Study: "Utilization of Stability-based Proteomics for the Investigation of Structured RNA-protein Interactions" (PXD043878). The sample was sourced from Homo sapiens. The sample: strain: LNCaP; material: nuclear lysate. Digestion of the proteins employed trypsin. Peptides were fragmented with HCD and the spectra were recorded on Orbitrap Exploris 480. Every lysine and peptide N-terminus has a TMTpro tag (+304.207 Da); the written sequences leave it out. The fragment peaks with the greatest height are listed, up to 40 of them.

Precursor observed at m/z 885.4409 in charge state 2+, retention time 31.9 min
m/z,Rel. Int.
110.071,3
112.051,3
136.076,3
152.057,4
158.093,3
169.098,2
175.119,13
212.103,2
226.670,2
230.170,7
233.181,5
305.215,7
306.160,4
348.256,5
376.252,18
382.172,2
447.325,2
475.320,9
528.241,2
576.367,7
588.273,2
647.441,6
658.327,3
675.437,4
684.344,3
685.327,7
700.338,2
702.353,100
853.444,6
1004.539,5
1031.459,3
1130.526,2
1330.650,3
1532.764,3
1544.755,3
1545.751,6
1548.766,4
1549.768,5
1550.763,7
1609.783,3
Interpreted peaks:
m/z 158.093: y1-NH3
m/z 175.119: y1
m/z 212.103: internal PN
m/z 305.215: intact tag
m/z 348.256: a1
m/z 376.252: b1
m/z 447.325: a2
m/z 475.320: b2
m/z 528.241: internal PNSTQ
m/z 576.367: b3
m/z 588.273: y5-NH3
m/z 647.441: a4
m/z 675.437: b4
m/z 684.344: y6-H2O
m/z 685.327: y6-NH3
m/z 702.353: y6
m/z 853.444: precursor-CH4SO²⁺
m/z 1004.539: b7-CH4SO
m/z 1031.459: y9-CH4SO
m/z 1130.526: y10-CH4SO
m/z 1330.650: y12-CH4SO
Putative IDs:
- AVTVM[Oxidation]MDPNSTQR (confidence 0.70)
- AVTVMM[Oxidation]DPNSTQR (confidence 0.25)
From protein: Exportin-5 (XPO5, Q9HAV4)
Taxon: Homo sapiens